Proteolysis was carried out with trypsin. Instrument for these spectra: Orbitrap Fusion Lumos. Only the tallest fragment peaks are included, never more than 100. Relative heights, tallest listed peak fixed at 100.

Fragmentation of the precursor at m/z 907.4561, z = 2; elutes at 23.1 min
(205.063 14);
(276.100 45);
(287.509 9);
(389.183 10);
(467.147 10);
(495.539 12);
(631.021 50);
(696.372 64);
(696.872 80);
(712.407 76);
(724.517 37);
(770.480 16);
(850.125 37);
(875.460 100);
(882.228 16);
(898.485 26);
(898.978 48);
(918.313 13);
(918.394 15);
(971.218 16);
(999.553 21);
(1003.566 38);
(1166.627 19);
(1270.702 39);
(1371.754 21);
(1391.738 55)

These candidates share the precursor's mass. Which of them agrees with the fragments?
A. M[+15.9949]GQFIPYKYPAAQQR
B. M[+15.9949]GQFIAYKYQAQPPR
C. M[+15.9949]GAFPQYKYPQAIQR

M[+15.9949]GAFPQYKYPQAIQR (C). Counting the matched b and y ions gives 1 for A, 2 for B and 7 for C.

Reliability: very high, 99%
Peak assignments: b2 = 205.063, b3 = 276.100, int(PQY) = 389.183, y11++ = 696.372, y11++ isotope = 696.872, y6 = 712.407, y8 = 1003.566, y9 = 1166.627, y11 = 1391.738